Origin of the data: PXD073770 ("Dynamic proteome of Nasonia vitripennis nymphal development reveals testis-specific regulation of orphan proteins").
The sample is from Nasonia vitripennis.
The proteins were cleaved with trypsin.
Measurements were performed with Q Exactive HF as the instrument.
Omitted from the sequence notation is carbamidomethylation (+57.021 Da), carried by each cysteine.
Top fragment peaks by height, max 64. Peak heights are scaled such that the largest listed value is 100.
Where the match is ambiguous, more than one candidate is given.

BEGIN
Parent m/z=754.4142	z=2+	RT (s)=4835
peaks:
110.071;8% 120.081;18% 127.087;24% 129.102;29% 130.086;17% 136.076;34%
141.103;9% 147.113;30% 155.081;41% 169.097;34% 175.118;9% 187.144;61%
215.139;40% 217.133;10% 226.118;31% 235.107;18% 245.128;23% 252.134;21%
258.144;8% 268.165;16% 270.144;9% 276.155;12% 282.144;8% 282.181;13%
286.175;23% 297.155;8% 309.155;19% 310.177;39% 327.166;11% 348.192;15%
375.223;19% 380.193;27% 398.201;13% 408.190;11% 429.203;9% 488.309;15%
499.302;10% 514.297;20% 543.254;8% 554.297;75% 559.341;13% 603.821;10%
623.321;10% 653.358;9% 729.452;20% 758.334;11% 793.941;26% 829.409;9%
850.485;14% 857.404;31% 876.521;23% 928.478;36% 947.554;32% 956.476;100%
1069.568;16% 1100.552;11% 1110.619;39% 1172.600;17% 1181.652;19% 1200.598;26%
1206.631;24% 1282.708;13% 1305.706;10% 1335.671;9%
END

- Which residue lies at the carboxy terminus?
  K, lysine.

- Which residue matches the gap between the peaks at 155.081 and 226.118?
  The gap equals 71.037 and corresponds to alanine (A), which has a residue mass of 71.037.

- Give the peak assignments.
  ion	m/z
y1	147.113
y2	276.155
y3	375.223
y4	488.309
y5	559.341
y7	729.452
y8	876.521
y9	947.554
y10	1110.619
y11	1181.652
y12	1282.708
b2	155.081
b3	226.118
b4	327.166
b5	398.201
y1-H2O	129.102
y1-NH3	130.086
y2-H2O	258.144
b4-H2O	309.155
b5-H2O	380.193
b6-H2O	543.254
a2	127.087
internal PAT-H2O	252.134
internal PAT	270.144
immonium F	120.081
immonium Y	136.076

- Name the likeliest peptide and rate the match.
  GPATAYAFGLAIVEK [99%]
Apparently also in the isolation window: RDWWNVVPFYK (2+, m/z 755.39): y2 310.177, y4 554.297, b5 758.334, b6 857.404, b7 956.476, b9 1200.598